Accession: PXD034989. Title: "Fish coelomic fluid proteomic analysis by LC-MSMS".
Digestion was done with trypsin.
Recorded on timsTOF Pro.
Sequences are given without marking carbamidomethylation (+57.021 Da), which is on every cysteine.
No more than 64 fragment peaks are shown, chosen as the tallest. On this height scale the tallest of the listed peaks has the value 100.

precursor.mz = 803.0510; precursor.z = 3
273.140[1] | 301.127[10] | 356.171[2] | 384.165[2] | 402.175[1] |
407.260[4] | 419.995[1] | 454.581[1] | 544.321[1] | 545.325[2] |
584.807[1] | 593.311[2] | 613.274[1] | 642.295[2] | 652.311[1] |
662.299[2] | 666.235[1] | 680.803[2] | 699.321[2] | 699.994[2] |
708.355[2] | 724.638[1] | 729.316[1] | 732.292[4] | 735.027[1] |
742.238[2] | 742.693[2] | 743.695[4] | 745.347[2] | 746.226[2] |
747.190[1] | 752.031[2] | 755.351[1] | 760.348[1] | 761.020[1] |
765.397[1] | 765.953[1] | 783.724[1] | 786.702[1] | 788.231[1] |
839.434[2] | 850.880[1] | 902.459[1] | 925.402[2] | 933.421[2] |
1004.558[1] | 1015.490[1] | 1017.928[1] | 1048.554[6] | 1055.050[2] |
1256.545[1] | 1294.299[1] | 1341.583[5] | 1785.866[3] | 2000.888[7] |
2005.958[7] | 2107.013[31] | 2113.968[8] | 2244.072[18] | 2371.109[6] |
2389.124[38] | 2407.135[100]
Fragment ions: 2407.135 -> precursor; 2107.013 -> y18; 2244.072 -> y19; 301.127 -> b2; 2113.968 -> b18; 2000.888 -> b17; 2005.958 -> y17; 1048.554 -> y9; 1341.583 -> b11-18; 732.292 -> b6; 407.260 -> y3; 593.311 -> y10^2+; 708.355 -> y12^2+; 384.165 -> b3-18; 902.459 -> y15^2+; 544.321 -> y4; 850.880 -> b15^2+; 402.175 -> b3
Peptide call: YHTDSQFLTEHGGNLYHLFK
Confidence: 0.99
Elemental formula: C111H155N29O32 | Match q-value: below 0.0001 | Measured neutral mass: 2406.131 Da